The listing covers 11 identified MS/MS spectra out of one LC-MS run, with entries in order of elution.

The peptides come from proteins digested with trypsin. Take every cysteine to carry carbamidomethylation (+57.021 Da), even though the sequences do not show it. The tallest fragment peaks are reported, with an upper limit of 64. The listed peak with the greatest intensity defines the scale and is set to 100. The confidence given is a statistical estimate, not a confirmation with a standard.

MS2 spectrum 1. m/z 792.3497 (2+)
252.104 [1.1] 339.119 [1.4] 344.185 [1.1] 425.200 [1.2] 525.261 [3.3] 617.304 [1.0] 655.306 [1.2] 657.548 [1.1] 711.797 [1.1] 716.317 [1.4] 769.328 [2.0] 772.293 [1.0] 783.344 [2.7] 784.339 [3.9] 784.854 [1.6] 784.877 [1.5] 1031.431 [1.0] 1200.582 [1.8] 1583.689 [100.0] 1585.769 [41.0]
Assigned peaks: 525.261 y4; 769.328 y6; 252.104 b2; 783.344 parent-H2O²⁺; 1583.689 parent
Best hit: HNSVETFDEYNTK
How sure: strong, 90%
Close rivals: n/a
Formula: C68H98N18O26

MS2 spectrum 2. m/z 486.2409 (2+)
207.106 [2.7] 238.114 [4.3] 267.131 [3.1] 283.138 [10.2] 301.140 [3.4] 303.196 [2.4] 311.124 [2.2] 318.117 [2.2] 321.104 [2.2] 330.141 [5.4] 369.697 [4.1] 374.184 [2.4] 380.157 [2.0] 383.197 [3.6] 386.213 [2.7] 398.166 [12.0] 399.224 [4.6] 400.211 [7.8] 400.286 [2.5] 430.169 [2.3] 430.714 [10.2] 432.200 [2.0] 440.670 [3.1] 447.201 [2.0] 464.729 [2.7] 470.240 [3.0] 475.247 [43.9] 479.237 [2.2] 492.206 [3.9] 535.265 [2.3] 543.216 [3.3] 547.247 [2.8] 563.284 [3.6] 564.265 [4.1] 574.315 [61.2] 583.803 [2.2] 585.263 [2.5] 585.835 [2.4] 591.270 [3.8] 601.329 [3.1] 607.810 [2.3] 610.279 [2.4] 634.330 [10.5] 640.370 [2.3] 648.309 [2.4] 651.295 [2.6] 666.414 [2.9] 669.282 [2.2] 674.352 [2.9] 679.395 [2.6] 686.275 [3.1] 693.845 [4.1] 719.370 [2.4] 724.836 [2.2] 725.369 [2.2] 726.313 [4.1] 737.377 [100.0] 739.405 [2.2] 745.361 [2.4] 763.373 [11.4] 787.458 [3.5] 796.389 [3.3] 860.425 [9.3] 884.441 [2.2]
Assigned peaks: 303.196 y3; 475.247 y5; 574.315 y6; 737.377 y7; 884.441 y8; 398.166 b3; 669.282 b6; 400.211 y4-H2O; 719.370 y7-H2O; 380.157 b3-H2O
Best hit: SFYVGDGVK
How sure: very strong, 99%
Close rivals: n/a
Formula: C45H66N10O14

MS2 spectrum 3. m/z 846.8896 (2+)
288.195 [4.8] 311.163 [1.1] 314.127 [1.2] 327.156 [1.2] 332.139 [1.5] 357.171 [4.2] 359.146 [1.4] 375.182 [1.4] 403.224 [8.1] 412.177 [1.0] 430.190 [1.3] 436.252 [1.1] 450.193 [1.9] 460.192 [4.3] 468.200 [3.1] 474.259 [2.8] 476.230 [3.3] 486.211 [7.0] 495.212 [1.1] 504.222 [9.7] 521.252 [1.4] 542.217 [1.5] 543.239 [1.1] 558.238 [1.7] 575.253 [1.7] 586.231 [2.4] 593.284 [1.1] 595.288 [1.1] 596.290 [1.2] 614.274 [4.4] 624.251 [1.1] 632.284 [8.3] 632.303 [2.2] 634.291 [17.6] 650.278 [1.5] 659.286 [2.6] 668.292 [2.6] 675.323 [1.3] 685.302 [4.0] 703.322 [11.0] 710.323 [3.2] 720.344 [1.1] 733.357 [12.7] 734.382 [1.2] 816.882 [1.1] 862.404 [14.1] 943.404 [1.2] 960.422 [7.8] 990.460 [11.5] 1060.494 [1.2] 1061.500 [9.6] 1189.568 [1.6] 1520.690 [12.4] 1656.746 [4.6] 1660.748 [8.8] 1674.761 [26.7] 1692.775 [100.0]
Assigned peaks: 288.195 y2; 403.224 y3; 474.259 y4; 634.291 y5; 733.357 y6; 862.404 y7; 990.460 y8; 1061.500 y9; 1189.568 y10; 595.288 y10²⁺; 710.323 y12²⁺; 1520.690 y13; 375.182 b4; 504.222 b5; 632.284 b6; 703.322 b7; 960.422 b9; 357.171 b4-H2O; 486.211 b5-H2O; 614.274 b6-H2O; 685.302 b7-H2O; 943.404 b9-NH3; 476.230 a5; 675.323 a7; 1692.775 parent; 430.190 int. TEQA
Best hit: TATTEQAQEVCADIR
How sure: very strong, 99%
Close rivals: n/a
Formula: C67H113N21O28S

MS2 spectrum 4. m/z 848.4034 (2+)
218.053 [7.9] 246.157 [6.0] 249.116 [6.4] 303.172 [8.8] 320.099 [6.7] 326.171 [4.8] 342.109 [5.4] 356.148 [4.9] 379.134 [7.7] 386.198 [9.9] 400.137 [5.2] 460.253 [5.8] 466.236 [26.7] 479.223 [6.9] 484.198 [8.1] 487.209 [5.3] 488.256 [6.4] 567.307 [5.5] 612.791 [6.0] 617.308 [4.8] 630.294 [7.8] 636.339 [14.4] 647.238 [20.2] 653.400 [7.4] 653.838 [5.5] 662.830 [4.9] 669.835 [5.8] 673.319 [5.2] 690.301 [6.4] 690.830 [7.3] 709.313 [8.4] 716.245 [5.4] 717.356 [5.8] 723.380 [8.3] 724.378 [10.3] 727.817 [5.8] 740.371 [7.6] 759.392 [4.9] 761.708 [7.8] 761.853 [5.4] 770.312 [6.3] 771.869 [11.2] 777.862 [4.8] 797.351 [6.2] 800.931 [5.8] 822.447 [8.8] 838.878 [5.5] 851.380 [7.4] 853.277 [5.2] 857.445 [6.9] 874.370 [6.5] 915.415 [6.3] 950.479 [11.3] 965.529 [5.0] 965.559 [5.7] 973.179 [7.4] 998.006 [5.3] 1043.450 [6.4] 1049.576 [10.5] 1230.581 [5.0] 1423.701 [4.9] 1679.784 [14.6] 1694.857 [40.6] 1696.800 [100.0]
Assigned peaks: 246.157 y2; 303.172 y3; 466.236 y4; 636.339 y6; 723.380 y7; 822.447 y8; 1049.576 y11; 487.209 b5; 647.238 b6; 874.370 b9; 1230.581 b13; 761.853 y15-NH3²⁺; 1043.450 b11-NH3
Best hit: GVSDQCGGLVSAVYGAR
How sure: very strong, 99%
Close rivals: n/a
Formula: C70H114N22O25S

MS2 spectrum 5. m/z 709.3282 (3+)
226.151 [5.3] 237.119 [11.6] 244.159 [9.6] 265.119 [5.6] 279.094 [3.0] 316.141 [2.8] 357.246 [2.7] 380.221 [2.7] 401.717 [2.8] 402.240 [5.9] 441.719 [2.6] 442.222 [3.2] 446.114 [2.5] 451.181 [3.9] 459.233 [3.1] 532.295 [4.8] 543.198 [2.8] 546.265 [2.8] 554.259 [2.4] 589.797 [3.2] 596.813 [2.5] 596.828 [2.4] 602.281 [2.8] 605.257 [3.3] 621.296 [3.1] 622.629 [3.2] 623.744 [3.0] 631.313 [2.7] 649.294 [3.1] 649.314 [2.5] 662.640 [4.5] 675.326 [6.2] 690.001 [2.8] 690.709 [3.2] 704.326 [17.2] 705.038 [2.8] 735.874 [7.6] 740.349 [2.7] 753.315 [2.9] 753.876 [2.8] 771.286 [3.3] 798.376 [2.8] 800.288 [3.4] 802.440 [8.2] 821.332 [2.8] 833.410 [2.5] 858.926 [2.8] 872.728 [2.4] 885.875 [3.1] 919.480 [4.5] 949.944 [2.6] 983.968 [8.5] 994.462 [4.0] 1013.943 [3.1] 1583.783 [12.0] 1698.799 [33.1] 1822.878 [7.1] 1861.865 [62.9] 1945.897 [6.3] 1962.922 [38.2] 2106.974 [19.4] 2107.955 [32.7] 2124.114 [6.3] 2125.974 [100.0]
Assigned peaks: 244.159 y2; 357.246 y3; 802.440 y7; 401.717 y7²⁺; 459.233 y8²⁺; 596.828 y10²⁺; 1583.783 y13; 1698.799 y14; 1861.865 y15; 621.296 y15³⁺; 1962.922 y16; 265.119 b2; 543.198 b4; 771.286 b6; 605.257 b9²⁺; 1945.897 y16-NH3; 237.119 a2; 2125.974 parent; 554.259 int. YFKD
Best hit: YTYDNNYFKDPYQGIPK
How sure: very strong, 99%
Close rivals: n/a
Formula: C100H136N22O30

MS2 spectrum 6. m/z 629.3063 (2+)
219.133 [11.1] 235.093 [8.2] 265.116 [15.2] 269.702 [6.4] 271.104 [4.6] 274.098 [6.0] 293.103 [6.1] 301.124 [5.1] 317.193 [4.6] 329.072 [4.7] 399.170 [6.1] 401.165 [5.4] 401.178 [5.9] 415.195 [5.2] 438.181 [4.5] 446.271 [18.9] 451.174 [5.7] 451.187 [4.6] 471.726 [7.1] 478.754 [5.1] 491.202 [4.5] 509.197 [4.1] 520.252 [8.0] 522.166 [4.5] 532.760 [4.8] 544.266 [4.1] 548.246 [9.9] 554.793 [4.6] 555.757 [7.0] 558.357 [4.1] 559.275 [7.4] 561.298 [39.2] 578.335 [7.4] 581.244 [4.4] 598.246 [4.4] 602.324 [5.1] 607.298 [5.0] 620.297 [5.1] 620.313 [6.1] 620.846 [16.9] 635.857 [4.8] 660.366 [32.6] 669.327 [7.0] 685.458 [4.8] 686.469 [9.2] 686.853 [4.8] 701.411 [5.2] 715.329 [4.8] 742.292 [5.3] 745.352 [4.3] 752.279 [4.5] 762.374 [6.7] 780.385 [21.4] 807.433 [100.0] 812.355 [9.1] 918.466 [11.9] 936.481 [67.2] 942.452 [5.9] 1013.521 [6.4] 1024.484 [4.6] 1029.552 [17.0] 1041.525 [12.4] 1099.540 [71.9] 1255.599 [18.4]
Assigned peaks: 446.271 y3; 561.298 y4; 660.366 y5; 807.433 y6; 936.481 y7; 1099.540 y8; 451.174 b4; 598.246 b5; 544.266 y4-NH3; 918.466 y7-H2O; 620.297 parent-H2O²⁺; 401.178 int. VDW; 415.195 int. DWL; 548.246 int. FVDW
Best hit: SAYEFVDWLK
How sure: very strong, 99%
Close rivals: n/a
Formula: C61H84N12O17

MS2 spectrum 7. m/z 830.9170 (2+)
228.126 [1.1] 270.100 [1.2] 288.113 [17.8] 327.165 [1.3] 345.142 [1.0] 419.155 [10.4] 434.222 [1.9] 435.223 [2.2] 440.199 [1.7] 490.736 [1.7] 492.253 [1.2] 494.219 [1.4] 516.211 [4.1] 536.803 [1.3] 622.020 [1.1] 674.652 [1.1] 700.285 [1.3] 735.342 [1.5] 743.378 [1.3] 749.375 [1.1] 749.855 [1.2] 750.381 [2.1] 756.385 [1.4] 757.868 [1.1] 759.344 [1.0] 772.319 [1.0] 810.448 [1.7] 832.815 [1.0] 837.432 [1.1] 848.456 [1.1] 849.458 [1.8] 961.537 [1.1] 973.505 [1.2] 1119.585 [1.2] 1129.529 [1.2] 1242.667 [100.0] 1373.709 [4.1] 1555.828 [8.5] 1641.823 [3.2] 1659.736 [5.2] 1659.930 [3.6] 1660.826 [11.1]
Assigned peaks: 434.222 y4; 749.375 y7; 848.456 y8; 961.537 y9; 1242.667 y12; 1373.709 y13; 288.113 b3; 419.155 b4; 516.211 b5; 700.285 b7; 743.378 y14-NH3²⁺; 1660.826 parent
Best hit: SAEMPPSIVAMIATDK
How sure: strong, 90%
Close rivals: n/a
Formula: C71H121N17O24S2

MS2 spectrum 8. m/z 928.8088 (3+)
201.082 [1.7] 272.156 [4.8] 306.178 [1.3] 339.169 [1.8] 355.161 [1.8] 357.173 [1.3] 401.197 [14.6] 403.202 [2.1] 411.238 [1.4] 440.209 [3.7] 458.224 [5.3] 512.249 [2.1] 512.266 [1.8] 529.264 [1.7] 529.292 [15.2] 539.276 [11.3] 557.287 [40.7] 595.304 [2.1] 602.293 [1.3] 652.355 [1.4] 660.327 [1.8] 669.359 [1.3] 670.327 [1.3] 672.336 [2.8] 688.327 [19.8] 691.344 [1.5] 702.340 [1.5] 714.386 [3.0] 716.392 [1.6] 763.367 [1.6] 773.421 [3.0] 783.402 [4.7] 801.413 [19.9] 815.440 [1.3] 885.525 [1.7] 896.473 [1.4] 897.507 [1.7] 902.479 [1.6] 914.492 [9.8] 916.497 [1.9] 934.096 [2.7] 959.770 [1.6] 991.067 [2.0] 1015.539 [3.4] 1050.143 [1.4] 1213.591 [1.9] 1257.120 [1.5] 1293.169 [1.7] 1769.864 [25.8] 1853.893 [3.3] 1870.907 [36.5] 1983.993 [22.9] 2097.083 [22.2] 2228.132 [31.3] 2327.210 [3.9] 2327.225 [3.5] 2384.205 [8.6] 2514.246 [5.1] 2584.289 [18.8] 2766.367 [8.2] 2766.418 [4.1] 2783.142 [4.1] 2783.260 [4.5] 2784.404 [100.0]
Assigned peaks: 763.367 y14²⁺; 1769.864 y16; 1870.907 y17; 1983.993 y18; 2097.083 y19; 2228.132 y20; 2327.210 y21; 2384.205 y22; 1257.120 y23²⁺; 2584.289 y24; 272.156 b3; 401.197 b4; 458.224 b5; 557.287 b6; 688.327 b7; 801.413 b8; 914.492 b9; 1015.539 b10; 1853.893 y17-NH3; 440.209 b5-H2O; 539.276 b6-H2O; 670.327 b7-H2O; 783.402 b8-H2O; 896.473 b9-H2O; 529.292 a6; 773.421 a8; 2784.404 parent; 357.173 int. AEGV
Best hit: SLAEGVMLLTPFSATATDEKSQNFVK
How sure: strong, 90%
Close rivals: n/a
Formula: C123H198N30O41S

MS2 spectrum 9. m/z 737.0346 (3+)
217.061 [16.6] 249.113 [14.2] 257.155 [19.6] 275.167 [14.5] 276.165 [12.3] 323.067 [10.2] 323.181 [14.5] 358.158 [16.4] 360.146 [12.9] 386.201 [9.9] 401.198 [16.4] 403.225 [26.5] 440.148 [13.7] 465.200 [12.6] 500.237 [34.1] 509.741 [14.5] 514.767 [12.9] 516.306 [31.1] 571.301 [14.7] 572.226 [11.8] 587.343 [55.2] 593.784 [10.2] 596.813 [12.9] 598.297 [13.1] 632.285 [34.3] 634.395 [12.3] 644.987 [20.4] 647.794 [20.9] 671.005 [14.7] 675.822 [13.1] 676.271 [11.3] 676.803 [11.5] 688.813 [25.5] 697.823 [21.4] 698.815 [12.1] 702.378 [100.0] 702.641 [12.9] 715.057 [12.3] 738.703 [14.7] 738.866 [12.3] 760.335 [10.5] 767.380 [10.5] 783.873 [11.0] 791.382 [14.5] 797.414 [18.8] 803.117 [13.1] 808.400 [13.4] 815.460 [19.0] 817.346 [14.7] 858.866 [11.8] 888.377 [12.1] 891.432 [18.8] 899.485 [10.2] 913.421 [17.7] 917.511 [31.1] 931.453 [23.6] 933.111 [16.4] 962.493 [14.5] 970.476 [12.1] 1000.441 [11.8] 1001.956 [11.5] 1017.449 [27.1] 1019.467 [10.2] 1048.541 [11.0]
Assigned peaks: 275.167 y2; 403.225 y3; 516.306 y4; 587.343 y5; 702.378 y6; 815.460 y7; 596.813 y10²⁺; 632.285 b5; 760.335 b6; 817.346 b7; 386.201 y3-NH3; 899.485 y8-NH3; 514.767 y9-NH3²⁺; 913.421 b8-NH3; 1000.441 b9-NH3; 401.198 int. TLDA
Best hit: YPANWQGLSFETLDAIQQK
How sure: very strong, 99%
Close rivals: n/a
Formula: C101H149N25O31

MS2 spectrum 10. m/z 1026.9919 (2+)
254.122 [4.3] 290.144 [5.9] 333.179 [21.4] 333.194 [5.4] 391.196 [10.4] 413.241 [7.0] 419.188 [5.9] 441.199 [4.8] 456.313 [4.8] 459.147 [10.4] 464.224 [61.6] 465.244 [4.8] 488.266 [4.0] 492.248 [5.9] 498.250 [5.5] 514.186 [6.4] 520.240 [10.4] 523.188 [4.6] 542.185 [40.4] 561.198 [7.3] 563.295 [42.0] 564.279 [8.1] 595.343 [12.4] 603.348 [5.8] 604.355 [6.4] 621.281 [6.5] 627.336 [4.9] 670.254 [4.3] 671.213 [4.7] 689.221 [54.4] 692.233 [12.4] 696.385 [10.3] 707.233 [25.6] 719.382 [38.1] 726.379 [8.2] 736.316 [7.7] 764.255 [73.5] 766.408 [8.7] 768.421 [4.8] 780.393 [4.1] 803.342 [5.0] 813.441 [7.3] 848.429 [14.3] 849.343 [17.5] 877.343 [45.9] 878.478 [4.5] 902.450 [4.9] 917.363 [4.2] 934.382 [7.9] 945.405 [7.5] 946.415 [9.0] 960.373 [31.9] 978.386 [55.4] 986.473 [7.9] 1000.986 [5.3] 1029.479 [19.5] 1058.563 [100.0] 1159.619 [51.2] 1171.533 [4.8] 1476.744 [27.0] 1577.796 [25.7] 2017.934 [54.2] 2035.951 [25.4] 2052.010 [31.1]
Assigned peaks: 333.194 y3; 464.224 y4; 563.295 y5; 719.382 y7; 848.429 y8; 1058.563 y10; 1159.619 y11; 1476.744 y14; 1577.796 y15; 780.393 y15-H2O²⁺; 595.343 int. PLEGVV
Best hit: CVDTTM[Oxidation]GLTPLEGVVMGTR
How sure: very strong, 99%
Close rivals: n/a
Formula: C84H145N23O30S3

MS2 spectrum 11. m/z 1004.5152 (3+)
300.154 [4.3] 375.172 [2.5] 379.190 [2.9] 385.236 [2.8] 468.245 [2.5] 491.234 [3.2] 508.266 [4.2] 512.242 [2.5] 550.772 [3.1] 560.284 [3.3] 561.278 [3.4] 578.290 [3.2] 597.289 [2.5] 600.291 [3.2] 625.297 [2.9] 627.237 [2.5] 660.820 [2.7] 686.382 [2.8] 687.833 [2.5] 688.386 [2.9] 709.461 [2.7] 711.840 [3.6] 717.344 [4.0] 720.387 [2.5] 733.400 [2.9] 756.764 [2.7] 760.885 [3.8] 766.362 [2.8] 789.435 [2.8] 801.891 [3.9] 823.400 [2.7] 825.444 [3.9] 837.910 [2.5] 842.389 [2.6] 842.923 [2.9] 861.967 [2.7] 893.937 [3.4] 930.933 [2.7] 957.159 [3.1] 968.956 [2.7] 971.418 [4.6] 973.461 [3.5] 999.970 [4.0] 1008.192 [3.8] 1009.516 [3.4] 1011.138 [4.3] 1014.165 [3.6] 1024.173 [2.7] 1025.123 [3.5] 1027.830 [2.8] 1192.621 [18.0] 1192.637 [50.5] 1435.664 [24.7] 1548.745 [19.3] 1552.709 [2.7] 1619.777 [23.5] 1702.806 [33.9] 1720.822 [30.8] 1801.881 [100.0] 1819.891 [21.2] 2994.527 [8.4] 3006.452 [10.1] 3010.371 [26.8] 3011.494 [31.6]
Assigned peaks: 1192.637 y10; 561.278 b10²⁺; 625.297 b12²⁺; 660.820 b13²⁺; 1435.664 b14; 1548.745 b15; 1619.777 b16; 1720.822 b17; 1819.891 b18; 766.362 b15-NH3²⁺; 801.891 b16-NH3²⁺; 1702.806 b17-H2O; 1801.881 b18-H2O; 300.154 int. ADI; 686.382 int. PYNVIV
Best hit: NPIHVTDCALAGADIATVPYNVIVQMTK
How sure: strong, 90%
Close rivals: n/a
Formula: C132H215N35O41S2